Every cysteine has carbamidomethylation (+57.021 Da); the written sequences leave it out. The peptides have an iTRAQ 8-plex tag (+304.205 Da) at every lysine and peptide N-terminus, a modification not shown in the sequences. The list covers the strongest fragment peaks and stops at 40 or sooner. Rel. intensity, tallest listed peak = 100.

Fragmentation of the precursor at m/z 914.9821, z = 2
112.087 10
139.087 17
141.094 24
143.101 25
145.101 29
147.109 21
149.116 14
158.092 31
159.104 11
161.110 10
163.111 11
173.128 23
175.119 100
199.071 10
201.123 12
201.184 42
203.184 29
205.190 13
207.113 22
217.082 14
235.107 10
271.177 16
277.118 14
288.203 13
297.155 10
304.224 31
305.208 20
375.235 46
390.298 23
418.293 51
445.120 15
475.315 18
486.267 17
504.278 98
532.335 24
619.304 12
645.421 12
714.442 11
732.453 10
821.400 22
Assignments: 175.119 y(1), 504.278 y(4), 418.293 b(1), 375.235 y(3), 158.092 y(1)-NH3, 532.335 b(3), 390.298 a(1), 173.128 internal LS-CO, 821.400 y(7), 207.113 internal SF-CO, 305.208 tag ion, 475.315 b(2), 486.267 y(4)-H2O, 271.177 y(2)-NH3, 217.082 internal TD, 277.118 internal FE, 288.203 y(2), 201.123 internal LS, 645.421 b(4), 619.304 y(5), 714.442 b(5)-H2O, 235.107 internal SF, 199.071 internal TD-H2O, 732.453 b(5), 112.087 imm. R-NH3
Interpretation: IGGLSFETTDESLR
ID confidence: 0.99
Molecular formula: C72[13C]7H129N20[15N]O28
Calculated mass: 1827.9521 Da
Precursor mass error: -1.3 ppm
Backbone bonds with an ion: 11 of 13
Protein match: Heterogeneous nuclear ribonucleoprotein A1 (Hnrnpa1, P04256)
Position in protein: 18-31
Peptide ends: one end was not made by the enzyme

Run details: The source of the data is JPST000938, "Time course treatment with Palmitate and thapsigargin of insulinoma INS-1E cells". Taxonomy: Rattus rattus. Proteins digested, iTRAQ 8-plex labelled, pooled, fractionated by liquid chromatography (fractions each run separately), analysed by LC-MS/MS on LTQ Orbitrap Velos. Conditions of this sample: material: INS-1E insulinoma cells; strain: INS-1E. For digestion, trypsin was used. Instrument: LTQ Orbitrap Velos, HCD.